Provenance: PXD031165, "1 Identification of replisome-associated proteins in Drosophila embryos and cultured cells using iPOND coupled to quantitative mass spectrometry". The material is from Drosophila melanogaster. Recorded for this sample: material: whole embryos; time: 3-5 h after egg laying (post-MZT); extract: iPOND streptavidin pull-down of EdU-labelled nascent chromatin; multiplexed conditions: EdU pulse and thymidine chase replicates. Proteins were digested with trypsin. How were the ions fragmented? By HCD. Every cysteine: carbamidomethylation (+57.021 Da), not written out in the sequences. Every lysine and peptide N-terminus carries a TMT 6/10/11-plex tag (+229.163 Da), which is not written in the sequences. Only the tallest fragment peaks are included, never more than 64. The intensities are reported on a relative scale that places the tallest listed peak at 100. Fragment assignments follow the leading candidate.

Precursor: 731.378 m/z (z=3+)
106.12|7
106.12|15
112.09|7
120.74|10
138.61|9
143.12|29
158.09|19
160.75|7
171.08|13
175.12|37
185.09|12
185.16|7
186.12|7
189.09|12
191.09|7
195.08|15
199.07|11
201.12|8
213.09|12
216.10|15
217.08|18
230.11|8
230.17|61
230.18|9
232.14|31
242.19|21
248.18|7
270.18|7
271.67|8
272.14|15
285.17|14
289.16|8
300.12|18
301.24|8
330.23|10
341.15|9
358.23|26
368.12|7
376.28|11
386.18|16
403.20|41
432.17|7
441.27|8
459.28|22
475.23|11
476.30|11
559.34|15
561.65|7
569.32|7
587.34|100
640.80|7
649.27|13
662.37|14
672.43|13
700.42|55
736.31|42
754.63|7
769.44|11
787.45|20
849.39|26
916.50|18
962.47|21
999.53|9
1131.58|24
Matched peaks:
y1 175.12
y2 289.16
y3 403.20
y5 649.27
y6 736.31
y7 849.39
y8 962.47
b1 358.23
b2 459.28
b3 587.34
b4 700.42
b5 787.45
b6 916.50
b8 1131.58
y1-NH3 158.09
y2-NH3 272.14
y3-NH3 386.18
b2-H2O 441.27
b3-H2O 569.32
b5-H2O 769.44
b7-H2O 999.53
a1 330.23
a3 559.34
a4 672.43
internal SE-CO 189.09
internal SE-H2O 199.07
internal IS 201.12
internal TN 216.10
internal SE 217.08
internal TQ 230.11
internal SETN 432.17
imm. R-NH3 112.09
cleaved tag 230.17
Top candidate: QTQISETNVILSMDNNR
Probability correct: 99%
Modified residues: only the fixed ones
Molecular formula: C87[13C]4H155N26[15N]O33S
Share of listed intensity explained: 67%
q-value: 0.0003
Peptide ends: one end was not made by the enzyme
Stretches of unproven order: T7-N8, M13-D14